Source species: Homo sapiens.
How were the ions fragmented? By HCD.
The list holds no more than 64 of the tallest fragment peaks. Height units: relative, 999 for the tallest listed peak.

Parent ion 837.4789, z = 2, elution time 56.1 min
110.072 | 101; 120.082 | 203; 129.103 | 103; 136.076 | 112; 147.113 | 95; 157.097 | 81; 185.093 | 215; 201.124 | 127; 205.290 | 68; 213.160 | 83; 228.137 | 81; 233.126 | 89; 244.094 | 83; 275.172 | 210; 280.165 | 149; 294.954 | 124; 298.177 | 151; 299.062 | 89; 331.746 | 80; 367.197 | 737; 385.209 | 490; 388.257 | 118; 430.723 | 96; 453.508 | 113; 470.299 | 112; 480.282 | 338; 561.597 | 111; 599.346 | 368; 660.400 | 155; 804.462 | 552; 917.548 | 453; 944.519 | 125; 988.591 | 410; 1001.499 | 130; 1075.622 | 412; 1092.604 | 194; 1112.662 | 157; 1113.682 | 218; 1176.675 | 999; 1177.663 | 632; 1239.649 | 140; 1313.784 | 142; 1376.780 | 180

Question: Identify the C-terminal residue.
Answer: Lysine, i.e. K.

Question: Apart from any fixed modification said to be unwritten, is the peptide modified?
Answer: Yes. The peptide carries the following: oxidation on M11.

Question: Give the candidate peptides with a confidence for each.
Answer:
- SPISITSALGM[+15.9949]VLLGAK	99%

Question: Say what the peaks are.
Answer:
129.10	y1-H2O
147.11	y1
157.10	a2
185.09	b2
201.12	y2-NH3
213.16	int(VL)
275.17	y3
280.17	b3-H2O
298.18	b3
367.20	b4-H2O
385.21	b4
388.26	y4
480.28	b5-H2O
599.35	b6
804.46	y8
917.55	y9
988.59	y10
1075.62	y11
1176.68	y12
1376.78	y14

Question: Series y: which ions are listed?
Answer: y1, y3, y4, y8, y9, y10, y11, y12 and y14.

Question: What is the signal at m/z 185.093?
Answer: The ion observed at m/z 185.093 is b2. It represents the first 2 residues (SP), charge 1+.